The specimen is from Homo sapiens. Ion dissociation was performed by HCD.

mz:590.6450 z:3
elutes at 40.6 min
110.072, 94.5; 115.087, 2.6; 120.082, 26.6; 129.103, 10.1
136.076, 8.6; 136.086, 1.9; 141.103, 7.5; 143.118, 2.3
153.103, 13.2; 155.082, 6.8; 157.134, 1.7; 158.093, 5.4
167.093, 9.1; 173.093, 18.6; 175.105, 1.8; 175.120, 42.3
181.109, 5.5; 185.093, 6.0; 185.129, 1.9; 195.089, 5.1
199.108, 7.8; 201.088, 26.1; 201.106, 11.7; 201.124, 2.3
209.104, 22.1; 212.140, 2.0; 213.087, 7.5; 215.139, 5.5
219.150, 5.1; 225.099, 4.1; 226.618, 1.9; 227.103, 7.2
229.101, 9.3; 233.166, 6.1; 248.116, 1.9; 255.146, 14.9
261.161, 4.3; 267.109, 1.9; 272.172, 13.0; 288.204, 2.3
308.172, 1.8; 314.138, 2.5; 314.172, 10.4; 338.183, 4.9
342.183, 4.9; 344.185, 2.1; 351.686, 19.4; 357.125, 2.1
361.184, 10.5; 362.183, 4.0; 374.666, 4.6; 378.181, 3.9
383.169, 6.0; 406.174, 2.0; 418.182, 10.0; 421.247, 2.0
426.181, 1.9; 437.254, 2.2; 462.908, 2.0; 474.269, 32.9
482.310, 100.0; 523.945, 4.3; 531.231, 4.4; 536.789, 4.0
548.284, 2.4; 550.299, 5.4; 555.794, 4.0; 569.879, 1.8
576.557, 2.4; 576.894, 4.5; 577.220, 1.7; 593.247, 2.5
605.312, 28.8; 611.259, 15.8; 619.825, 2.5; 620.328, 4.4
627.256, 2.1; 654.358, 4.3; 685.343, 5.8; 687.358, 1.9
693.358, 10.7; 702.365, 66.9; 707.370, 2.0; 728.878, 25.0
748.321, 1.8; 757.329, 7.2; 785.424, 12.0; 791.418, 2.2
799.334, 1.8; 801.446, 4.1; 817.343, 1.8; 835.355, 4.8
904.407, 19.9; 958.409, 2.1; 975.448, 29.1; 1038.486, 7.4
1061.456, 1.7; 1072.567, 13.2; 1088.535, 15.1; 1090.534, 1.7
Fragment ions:
y4: 482.31
Imm-H: 110.07
y1: 175.12
y8++: 474.27
Imm-F: 120.08
b2: 201.09
y12++: 728.88
a2: 173.09
y2-NH3: 255.15
y2: 272.17
y13++: 785.42
y11++: 693.36
b3: 314.17
int HG-CO: 167.09
Imm-Y: 136.08
int DP: 213.09
int DP-CO: 185.09
y1-NH3: 158.09
int HG: 195.09
y6: 654.36
y9++: 555.79
y10++: 619.83
y7: 791.42
int IA: 185.13
int IA-CO: 157.13
Leading candidate: AEIAFQYRHGDPIPR [very high]
PTMs: none
Molecular formula: C80H120N24O22
Cleavages seen: 11 of 14
From protein: Tyrosine 3-monooxygenase (TH, P07101)
Position in protein: 238-252
Species: Homo sapiens